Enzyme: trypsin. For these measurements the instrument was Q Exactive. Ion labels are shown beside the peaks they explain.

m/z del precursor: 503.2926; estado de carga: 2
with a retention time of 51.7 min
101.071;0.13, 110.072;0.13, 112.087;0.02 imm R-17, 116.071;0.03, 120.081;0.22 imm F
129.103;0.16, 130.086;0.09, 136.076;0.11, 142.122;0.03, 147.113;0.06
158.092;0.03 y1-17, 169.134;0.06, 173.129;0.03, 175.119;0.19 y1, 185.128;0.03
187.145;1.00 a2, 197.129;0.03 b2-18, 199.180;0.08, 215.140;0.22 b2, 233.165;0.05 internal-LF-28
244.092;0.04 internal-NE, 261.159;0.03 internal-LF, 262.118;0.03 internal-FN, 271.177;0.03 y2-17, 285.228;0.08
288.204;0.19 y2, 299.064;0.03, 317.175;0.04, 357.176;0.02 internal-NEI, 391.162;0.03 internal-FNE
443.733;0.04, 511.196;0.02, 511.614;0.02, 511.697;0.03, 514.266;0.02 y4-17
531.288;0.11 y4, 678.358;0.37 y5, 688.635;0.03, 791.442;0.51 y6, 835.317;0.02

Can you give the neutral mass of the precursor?
1004.571 Da, the result of (m/z minus 1.00728) times 2.

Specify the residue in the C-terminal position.
Arginine, symbol R.

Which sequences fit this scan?
TLLFNEIR
Confidence: 0.99

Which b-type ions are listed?
b2.

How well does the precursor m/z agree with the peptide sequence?
m/z calculated: 503.2900. Resulting error: +5.1 ppm.

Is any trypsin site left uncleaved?
There are none.

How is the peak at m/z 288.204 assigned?
m/z 288.204 is y2: the last 2 residues (IR), charge 1+.